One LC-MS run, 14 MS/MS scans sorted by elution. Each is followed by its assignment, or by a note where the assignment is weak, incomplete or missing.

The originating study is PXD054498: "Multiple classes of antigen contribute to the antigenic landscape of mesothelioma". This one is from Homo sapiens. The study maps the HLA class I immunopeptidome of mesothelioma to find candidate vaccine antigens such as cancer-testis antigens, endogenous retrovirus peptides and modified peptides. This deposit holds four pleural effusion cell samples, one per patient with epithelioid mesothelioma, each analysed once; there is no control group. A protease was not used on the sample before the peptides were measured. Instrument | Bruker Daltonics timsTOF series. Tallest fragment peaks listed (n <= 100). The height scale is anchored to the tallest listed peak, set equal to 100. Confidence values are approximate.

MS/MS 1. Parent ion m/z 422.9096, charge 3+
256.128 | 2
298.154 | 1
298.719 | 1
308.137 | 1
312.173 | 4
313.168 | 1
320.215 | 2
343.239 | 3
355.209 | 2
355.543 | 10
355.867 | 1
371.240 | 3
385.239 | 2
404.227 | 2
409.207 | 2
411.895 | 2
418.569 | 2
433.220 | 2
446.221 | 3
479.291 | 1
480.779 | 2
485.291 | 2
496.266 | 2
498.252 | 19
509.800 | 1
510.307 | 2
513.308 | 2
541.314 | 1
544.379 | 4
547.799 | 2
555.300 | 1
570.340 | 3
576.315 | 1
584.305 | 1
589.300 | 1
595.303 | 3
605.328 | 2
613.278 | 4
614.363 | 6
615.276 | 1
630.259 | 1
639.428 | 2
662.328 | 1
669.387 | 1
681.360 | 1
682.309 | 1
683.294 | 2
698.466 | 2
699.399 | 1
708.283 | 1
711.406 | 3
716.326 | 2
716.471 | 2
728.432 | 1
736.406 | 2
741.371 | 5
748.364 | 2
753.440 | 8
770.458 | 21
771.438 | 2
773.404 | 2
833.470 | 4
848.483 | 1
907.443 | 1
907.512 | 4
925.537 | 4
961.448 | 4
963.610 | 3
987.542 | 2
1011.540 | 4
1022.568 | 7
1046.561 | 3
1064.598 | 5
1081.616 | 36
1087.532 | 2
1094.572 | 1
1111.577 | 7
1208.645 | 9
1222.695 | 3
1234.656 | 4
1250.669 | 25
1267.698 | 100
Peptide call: no confident match

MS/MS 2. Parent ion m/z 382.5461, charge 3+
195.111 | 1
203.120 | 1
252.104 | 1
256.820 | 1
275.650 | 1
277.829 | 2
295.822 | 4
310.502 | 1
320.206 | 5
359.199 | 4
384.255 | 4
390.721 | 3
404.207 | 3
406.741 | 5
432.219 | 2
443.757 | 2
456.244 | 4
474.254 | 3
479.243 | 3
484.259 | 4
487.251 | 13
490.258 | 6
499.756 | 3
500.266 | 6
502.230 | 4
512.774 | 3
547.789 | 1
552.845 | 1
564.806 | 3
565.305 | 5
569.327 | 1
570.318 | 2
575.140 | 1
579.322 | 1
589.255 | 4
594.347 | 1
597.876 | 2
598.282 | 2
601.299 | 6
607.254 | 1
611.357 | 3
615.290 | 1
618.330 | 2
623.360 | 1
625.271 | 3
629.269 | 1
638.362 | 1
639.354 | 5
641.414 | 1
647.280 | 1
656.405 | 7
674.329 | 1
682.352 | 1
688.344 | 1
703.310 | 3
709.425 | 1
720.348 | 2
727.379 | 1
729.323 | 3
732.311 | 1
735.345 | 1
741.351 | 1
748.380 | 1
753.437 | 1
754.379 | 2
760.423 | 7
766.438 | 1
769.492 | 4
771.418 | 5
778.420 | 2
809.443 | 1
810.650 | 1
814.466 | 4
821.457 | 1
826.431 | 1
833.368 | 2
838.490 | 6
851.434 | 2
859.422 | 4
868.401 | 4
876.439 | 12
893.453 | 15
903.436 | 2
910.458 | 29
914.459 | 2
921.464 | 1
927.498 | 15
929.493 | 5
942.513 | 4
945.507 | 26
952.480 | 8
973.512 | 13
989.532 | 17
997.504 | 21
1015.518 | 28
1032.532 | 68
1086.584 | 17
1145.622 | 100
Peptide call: unassigned

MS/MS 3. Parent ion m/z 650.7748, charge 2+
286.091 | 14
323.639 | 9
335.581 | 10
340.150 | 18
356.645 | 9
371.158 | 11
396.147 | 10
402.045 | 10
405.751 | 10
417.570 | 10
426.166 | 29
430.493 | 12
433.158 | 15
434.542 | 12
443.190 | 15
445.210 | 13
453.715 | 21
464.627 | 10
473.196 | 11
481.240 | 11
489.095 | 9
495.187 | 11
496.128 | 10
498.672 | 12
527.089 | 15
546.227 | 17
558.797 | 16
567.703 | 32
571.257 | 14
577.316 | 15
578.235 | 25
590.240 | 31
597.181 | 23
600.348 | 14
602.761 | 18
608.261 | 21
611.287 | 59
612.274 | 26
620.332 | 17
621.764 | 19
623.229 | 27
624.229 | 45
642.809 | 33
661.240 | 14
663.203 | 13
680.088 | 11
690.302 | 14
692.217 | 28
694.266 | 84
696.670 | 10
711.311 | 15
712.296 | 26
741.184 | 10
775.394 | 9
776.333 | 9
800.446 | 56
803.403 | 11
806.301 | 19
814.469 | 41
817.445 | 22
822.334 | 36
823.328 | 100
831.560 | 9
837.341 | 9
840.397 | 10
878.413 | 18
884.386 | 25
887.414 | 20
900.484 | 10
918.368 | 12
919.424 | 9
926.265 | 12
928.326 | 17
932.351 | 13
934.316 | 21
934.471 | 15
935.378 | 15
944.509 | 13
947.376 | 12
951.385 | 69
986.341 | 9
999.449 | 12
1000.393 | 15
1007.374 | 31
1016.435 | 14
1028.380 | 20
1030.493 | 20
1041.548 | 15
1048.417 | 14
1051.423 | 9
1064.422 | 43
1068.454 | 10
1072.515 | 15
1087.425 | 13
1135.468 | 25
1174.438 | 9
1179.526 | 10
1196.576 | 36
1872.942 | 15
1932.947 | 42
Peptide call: no reliable match

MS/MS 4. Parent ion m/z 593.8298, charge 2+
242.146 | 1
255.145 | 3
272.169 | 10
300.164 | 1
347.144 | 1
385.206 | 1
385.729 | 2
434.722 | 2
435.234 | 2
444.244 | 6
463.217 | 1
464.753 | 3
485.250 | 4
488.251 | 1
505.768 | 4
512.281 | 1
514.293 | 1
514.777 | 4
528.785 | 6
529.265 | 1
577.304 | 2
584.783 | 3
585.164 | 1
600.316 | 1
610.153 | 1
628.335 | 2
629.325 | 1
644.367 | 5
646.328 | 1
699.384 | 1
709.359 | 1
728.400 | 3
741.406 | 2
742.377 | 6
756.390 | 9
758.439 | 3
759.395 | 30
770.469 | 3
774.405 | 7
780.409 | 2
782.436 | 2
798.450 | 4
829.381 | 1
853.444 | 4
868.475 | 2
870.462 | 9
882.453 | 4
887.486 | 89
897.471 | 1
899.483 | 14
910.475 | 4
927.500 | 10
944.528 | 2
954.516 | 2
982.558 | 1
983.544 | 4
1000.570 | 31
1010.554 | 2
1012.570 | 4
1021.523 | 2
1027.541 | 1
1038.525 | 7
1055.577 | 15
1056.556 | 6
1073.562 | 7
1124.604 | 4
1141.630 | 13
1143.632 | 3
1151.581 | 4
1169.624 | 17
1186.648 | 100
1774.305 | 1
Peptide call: WIKDRVEQI (very strong)
Precursor mass error: -4.7 ppm
Species: Homo sapiens
Annotated peaks: y5 644.367, y6 759.395, y7 887.486, y7^2 444.244, y8 1000.570, b2 300.164, b5 699.384, b6 798.450, b7 927.500, b8 1055.577, y2-18 242.146, y6-17 742.377, y7-17 870.462, y7-18^2 435.234, y8-18 982.558, y8-17 983.544, b7-17 910.475, b8-17 1038.525, a2 272.169, a6 770.469, precursor 1186.648

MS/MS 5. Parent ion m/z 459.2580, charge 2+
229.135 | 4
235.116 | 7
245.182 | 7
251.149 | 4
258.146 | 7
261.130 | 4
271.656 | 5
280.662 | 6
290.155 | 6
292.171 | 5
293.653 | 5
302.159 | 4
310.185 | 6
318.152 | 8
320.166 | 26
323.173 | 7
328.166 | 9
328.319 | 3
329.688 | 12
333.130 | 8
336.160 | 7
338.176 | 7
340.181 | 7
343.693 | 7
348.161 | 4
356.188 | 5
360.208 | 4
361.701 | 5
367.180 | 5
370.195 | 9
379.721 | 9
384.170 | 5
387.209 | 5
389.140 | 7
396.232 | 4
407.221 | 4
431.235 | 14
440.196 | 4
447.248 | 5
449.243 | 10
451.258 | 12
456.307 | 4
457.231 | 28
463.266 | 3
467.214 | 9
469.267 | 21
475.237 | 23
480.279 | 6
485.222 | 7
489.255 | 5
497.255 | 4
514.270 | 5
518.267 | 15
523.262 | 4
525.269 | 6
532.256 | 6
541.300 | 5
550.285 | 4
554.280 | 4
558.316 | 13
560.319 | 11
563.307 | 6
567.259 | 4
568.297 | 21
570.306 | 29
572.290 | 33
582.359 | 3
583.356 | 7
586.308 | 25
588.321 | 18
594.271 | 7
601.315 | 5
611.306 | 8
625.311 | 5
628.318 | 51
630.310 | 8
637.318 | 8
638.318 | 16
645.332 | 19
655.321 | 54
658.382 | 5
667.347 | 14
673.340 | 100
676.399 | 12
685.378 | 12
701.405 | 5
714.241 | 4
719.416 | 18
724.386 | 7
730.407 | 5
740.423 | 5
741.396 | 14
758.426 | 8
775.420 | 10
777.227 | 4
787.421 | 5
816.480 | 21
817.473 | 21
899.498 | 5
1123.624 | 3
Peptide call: unidentified

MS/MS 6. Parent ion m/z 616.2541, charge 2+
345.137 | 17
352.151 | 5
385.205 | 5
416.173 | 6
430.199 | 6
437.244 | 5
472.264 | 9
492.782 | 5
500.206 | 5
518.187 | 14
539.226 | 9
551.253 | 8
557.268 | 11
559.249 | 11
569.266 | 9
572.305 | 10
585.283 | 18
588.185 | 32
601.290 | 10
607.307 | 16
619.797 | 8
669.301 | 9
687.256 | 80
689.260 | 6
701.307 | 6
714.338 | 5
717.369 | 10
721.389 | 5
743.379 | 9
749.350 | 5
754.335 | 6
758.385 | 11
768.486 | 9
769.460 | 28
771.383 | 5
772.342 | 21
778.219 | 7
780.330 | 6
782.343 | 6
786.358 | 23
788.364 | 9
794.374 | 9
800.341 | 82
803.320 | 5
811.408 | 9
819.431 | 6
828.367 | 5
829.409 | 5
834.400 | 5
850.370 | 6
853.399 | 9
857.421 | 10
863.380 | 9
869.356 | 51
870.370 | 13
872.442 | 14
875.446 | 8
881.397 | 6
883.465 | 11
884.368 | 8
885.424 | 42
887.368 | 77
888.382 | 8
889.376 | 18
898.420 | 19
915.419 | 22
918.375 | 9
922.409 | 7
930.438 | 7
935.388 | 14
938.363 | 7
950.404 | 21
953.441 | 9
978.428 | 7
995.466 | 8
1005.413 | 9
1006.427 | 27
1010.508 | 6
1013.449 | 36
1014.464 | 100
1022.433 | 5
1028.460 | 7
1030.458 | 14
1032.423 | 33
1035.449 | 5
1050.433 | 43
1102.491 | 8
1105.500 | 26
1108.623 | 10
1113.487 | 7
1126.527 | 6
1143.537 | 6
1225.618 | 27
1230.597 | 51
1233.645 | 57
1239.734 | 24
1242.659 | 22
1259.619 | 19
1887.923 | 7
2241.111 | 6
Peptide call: not identified

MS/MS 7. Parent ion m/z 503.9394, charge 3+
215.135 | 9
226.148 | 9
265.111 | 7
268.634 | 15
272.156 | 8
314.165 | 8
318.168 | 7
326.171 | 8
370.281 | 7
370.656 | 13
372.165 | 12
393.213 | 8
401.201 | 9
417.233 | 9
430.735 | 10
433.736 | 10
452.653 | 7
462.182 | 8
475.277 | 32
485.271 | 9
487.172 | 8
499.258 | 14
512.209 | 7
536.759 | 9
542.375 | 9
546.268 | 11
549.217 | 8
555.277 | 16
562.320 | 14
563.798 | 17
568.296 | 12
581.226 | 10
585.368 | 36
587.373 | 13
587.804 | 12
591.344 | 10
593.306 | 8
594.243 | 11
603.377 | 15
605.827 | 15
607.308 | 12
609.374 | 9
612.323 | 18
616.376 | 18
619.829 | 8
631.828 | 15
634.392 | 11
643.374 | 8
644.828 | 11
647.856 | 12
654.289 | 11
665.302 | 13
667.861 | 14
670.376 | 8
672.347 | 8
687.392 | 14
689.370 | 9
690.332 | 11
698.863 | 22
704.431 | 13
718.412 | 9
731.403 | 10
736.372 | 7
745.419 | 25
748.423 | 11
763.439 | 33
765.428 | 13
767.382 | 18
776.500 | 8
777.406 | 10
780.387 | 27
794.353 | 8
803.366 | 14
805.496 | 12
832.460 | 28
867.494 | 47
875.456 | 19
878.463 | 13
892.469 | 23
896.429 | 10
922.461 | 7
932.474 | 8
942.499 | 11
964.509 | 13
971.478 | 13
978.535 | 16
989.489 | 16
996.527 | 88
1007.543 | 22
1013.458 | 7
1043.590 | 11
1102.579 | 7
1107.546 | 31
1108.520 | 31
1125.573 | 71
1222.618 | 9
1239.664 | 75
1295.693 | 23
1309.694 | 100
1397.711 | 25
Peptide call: unidentified

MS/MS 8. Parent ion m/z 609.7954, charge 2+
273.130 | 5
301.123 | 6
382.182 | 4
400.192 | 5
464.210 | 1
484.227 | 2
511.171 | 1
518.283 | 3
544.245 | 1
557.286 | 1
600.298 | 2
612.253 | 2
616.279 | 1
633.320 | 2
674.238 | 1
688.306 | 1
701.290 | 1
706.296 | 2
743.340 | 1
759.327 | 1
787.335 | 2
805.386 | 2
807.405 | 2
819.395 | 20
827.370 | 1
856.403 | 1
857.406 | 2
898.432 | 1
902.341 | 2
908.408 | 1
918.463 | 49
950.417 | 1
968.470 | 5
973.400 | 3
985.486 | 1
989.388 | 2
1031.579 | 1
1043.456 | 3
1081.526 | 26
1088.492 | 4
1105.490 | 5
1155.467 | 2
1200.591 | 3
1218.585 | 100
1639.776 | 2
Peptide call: none found

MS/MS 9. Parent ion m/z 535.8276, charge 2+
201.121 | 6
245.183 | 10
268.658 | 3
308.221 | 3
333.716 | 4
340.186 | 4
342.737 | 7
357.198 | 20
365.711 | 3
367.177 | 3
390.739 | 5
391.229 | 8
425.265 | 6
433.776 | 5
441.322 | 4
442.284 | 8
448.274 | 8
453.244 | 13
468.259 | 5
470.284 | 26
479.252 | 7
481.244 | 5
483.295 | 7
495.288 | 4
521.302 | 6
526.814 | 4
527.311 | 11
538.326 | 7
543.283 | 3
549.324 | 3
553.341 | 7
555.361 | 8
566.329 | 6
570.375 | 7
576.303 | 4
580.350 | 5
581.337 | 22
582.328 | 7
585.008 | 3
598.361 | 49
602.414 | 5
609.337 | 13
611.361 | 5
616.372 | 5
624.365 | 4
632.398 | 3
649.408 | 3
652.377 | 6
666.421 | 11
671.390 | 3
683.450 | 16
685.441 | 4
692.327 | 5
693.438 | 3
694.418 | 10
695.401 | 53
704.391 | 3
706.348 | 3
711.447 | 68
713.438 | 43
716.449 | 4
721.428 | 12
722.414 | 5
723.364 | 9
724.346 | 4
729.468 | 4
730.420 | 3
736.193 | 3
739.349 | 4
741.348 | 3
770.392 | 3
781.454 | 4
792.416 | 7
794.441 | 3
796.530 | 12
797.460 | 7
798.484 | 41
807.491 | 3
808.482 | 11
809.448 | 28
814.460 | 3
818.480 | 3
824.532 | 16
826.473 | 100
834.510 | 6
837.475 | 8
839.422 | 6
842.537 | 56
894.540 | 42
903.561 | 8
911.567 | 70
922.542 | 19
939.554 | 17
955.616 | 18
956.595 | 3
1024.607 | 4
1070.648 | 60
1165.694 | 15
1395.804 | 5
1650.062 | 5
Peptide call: DLIKQLDIL (very strong)
Precursor mass error: +2.2 ppm
Species: Homo sapiens
Annotated peaks: y2 245.183, y6 729.468, y7 842.537, y8 955.616, b4 470.284, b5 598.361, b6 711.447, b7 826.473, b8 939.554, y7-18 824.532, b5-18 580.350, b5-17 581.337, b6-18 693.438, b6-17 694.418, b7-18 808.482, b7-17 809.448, b8-17 922.542, a2 201.121, a6 683.450, a7 798.484, a8 911.567, precursor-18^2 526.814, precursor-17^2 527.311, precursor 1070.648

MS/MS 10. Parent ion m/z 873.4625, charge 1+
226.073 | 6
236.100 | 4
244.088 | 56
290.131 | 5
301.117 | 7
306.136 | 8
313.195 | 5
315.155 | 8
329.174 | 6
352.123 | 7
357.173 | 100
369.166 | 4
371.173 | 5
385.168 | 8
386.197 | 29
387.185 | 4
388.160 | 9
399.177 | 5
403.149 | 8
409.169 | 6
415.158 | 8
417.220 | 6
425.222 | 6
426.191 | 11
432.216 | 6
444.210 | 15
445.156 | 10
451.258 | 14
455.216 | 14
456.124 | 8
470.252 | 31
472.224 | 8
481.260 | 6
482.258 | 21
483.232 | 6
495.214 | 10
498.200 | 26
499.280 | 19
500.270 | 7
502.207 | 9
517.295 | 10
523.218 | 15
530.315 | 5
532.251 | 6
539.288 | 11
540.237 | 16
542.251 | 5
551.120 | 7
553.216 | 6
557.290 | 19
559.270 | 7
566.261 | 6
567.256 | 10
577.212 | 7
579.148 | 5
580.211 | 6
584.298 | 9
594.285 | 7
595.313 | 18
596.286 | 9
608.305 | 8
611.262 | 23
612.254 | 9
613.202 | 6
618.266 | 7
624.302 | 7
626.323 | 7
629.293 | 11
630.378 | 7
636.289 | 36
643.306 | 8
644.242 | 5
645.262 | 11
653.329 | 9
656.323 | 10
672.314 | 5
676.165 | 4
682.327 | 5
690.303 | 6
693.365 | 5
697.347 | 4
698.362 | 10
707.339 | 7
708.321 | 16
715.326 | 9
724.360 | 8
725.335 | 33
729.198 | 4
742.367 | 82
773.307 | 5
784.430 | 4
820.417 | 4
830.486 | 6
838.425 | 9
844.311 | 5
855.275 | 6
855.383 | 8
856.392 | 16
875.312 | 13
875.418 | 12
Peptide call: NEILSNAL (moderate) / NEISNAIL (very weak)
Annotated peaks (first sequence): y5 517.295, y6 630.378, b2 244.088, b3 357.173, b4 470.252, b5 557.290, b7 742.367, y4-18 386.197, y4-17 387.185, y5-18 499.280, y5-17 500.270, b5-18 539.288, b6-18 653.329, b7-18 724.360, b7-17 725.335, a3 329.174

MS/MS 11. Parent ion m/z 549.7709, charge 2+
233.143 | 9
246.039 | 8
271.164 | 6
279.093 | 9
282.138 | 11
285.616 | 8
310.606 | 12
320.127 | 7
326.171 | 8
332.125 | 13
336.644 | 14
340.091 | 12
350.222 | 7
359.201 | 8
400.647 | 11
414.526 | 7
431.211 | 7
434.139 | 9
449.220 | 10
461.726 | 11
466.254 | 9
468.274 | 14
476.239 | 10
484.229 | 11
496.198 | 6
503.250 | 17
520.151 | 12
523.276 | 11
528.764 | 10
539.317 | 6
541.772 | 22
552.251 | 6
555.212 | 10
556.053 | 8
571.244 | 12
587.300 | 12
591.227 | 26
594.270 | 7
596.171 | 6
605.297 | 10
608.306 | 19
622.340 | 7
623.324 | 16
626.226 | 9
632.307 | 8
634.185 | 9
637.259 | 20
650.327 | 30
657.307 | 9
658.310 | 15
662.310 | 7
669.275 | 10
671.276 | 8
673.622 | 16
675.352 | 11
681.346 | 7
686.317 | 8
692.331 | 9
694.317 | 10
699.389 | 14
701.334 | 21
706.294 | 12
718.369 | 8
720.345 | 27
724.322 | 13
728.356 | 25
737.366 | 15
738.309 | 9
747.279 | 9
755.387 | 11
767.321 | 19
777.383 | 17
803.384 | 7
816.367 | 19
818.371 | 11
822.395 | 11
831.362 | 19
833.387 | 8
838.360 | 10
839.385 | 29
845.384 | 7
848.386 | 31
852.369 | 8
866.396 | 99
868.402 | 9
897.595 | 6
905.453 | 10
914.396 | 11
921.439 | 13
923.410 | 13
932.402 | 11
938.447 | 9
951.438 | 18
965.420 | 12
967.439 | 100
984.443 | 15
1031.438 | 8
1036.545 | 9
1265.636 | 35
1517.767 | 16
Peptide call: FVDDLFETI (weak) / FVDDLFETL (weak)
Annotated peaks (first sequence): y2 233.143, y5 622.340, y7 852.369, y8 951.438, b6 737.366, b7 866.396, b8 967.439, b7-18 848.386

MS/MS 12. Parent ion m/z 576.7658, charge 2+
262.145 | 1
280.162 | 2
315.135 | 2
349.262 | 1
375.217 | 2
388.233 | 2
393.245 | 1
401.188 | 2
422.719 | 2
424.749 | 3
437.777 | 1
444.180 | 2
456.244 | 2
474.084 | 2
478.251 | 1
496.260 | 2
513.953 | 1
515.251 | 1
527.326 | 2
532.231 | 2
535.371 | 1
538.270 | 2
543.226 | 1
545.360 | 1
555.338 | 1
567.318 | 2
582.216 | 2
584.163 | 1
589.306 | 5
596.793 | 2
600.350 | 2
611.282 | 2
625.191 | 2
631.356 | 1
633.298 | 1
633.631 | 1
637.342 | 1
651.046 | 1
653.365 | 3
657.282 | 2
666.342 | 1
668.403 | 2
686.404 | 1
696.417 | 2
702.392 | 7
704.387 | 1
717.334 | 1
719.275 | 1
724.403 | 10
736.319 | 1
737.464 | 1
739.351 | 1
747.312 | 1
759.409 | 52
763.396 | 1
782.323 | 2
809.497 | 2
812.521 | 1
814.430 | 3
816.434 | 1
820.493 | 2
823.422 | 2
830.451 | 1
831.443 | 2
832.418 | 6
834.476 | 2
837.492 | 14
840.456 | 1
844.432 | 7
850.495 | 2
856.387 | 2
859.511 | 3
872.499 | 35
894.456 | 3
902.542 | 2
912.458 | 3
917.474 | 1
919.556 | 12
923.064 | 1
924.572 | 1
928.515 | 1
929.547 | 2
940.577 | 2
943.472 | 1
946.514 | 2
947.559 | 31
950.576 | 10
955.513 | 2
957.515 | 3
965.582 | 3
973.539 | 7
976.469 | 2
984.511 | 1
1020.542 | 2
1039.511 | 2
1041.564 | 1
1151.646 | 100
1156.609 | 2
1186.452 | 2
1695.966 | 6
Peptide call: not identified

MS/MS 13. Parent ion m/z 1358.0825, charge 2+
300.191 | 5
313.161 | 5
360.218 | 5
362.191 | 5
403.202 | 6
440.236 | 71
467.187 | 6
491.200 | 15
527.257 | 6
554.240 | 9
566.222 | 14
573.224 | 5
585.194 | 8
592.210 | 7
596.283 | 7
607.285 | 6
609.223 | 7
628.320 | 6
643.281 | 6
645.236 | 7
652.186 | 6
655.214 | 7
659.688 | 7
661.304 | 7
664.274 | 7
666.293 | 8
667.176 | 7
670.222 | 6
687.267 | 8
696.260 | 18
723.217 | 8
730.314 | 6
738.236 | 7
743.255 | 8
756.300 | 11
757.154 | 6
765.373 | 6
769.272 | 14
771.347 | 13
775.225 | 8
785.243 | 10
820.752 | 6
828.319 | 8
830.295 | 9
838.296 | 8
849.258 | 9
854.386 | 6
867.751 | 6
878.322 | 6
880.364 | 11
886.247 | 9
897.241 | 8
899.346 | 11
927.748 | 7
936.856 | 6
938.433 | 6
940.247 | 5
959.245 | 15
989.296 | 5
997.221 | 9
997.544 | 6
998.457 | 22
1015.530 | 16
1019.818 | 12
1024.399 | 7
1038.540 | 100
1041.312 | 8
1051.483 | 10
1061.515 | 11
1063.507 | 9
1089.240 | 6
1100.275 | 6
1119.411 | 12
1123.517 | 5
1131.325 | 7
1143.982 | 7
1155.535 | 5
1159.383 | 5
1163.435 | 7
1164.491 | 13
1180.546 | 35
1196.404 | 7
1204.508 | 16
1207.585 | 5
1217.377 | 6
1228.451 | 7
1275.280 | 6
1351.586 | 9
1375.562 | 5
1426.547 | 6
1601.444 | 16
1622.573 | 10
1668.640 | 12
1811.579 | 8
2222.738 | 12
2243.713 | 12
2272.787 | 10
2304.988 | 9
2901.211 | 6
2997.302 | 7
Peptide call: no reliable match

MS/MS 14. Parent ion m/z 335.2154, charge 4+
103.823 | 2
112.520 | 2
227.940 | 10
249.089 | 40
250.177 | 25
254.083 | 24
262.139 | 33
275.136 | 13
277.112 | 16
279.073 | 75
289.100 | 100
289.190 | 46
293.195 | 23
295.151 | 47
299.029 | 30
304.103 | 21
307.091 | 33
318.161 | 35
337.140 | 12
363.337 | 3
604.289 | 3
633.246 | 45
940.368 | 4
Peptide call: no peptide assigned